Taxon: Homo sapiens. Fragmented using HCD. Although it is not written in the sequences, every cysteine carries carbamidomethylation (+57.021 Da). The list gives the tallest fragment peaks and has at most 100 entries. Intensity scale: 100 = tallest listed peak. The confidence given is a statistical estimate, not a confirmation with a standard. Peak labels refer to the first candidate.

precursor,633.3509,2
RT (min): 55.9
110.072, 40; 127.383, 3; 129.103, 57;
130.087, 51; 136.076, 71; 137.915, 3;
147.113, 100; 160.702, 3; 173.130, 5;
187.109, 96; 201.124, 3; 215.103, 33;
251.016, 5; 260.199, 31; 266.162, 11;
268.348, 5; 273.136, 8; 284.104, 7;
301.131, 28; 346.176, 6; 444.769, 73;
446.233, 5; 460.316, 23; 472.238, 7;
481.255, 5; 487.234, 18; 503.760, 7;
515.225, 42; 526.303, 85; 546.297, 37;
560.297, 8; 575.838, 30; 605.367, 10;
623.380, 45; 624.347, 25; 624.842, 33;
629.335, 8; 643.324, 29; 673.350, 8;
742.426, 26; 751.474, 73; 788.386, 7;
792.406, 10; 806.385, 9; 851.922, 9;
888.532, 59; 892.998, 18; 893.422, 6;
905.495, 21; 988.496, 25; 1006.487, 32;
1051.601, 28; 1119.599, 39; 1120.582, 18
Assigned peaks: 147.113 (y1 +K), 260.199 (y2 +I), 460.316 (y4 +SL), 623.380 (y5 +Y), 751.474 (y6 +K), 888.532 (y7 +H), 444.769 (y7++), 1051.601 (y8 +Y), 526.303 (y8++), 575.838 (y9++ +V), 215.103 (b2 +DV), 515.225 (b4 +YH), 643.324 (b5 +K), 806.385 (b6 +Y), 893.422 (b7 +S), 503.760 (b8++ +L), 1119.599 (b9 +I), 560.297 (b9++), 129.103 (y1-H2O), 130.087 (y1-NH3), 605.367 (y5-H2O), 788.386 (b6-H2O), 988.496 (b8-H2O), 187.109 (a2), 487.234 (a4), 624.347 (precursor-H2O++), 624.842 (precursor-NH3++), 173.130 (int. SL-CO), 201.124 (int. SL), 266.162 (int. HK), 273.136 (int. YH-CO), 301.131 (int. YH), 110.072 (imm. H), 136.076 (imm. Y)
Interpretation: DVYHKYSLIK
Conf.: 0.99
Mods: none
Molecular formula: C60H92N14O16
Calculated monoisotopic mass: 1264.6816 Da
Precursor error: +4.5 ppm
Source protein: Protein S100-A8 (S100A8, P05109)
Observed mass: 1264.687 Da
Stretches of unproven order: none